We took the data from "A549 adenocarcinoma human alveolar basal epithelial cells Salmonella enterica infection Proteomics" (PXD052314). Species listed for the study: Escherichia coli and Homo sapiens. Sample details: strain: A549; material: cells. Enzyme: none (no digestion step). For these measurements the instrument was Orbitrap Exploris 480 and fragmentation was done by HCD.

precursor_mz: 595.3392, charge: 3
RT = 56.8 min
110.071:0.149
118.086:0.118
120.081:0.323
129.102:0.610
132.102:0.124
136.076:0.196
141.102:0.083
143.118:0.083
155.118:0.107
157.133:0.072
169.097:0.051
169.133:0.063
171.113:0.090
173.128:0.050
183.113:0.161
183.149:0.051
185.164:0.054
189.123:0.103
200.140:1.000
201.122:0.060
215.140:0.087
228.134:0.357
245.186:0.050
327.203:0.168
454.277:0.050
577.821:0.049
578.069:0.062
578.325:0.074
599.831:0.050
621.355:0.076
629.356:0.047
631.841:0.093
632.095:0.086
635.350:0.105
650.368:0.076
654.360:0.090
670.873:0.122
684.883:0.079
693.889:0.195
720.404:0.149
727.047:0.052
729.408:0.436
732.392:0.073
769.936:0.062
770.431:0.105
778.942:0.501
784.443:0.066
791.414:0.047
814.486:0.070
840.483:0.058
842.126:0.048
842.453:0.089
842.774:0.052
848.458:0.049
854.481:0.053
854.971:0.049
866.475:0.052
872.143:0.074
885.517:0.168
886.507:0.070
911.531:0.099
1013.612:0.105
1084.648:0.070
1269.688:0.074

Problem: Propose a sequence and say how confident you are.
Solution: NLVASGGTAKALRDAGLAV 0.99

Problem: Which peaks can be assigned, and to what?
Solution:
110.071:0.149 ?
118.086:0.118 y1
120.081:0.323 ?
129.102:0.610 ?
132.102:0.124 ?
136.076:0.196 ?
141.102:0.083 ?
143.118:0.083 ?
155.118:0.107 ?
157.133:0.072 ?
169.097:0.051 ?
169.133:0.063 ?
171.113:0.090 y2-H2O
173.128:0.050 ?
183.113:0.161 ?
183.149:0.051 ?
185.164:0.054 ?
189.123:0.103 y2
200.140:1.000 a2
201.122:0.060 ?
215.140:0.087 ?
228.134:0.357 b2
245.186:0.050 ?
327.203:0.168 b3
454.277:0.050 ?
577.821:0.049 ?
578.069:0.062 ?
578.325:0.074 ?
599.831:0.050 ?
621.355:0.076 ?
629.356:0.047 ?
631.841:0.093 ?
632.095:0.086 ?
635.350:0.105 ?
650.368:0.076 y14++
654.360:0.090 ?
670.873:0.122 ?
684.883:0.079 y15-H2O++
693.889:0.195 y15++
720.404:0.149 y16-H2O++
727.047:0.052 ?
729.408:0.436 y16++
732.392:0.073 ?
769.936:0.062 y17-H2O++
770.431:0.105 y17-NH3++
778.942:0.501 y17++
784.443:0.066 ?
791.414:0.047 ?
814.486:0.070 y8
840.483:0.058 ?
842.126:0.048 ?
842.453:0.089 ?
842.774:0.052 ?
848.458:0.049 ?
854.481:0.053 ?
854.971:0.049 ?
866.475:0.052 ?
872.143:0.074 ?
885.517:0.168 y9
886.507:0.070 ?
911.531:0.099 ?
1013.612:0.105 y10
1084.648:0.070 y11
1269.688:0.074 ?

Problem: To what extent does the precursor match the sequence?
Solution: The calculated m/z is 595.3390, so the error is +0.3 ppm.

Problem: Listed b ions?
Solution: b2 and b3.

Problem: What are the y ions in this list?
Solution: y1, y2, y8, y9, y10, y11, y14, y15, y16 and y17.